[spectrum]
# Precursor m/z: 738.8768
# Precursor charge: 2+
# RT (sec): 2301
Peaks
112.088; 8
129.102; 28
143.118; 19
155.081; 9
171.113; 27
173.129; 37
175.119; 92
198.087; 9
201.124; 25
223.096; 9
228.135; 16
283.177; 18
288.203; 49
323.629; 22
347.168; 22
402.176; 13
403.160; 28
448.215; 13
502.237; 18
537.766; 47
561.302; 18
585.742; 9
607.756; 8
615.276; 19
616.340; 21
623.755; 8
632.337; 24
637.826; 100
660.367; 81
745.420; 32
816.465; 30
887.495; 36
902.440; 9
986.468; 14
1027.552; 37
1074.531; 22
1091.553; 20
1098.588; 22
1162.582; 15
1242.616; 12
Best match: VAGSAGM[Oxidation]AALTQDIR, very high, 99%
Modifications: oxidation on M7; Elemental formula: C60H105N19O22S; Precursor error: -0.8 ppm; Explained intensity: 48%; Backbone bonds with an ion: 11 of 14; Measured neutral mass: 1475.739 Da
Assignments: [(112.088, "Imm-R-NH3"), (143.118, "a2"), (171.113, "b2"), (175.119, "y1"), (228.135, "b3"), (288.203, "y2"), (537.766, "y10-NH3(2+)"), (632.337, "y5"), (745.420, "y6"), (816.465, "y7"), (887.495, "y8"), (1027.552, "y10-CH4SO"), (1074.531, "b12"), (1091.553, "y10"), (1098.588, "y11-CH4SO"), (1162.582, "y11")]

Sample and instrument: Organism(s): Homo sapiens. Experimental condition: material: liver tissue; method: LC-MS/MS, Q Exactive HF. Enzymatic digestion was performed using trypsin. Fragmented using HCD.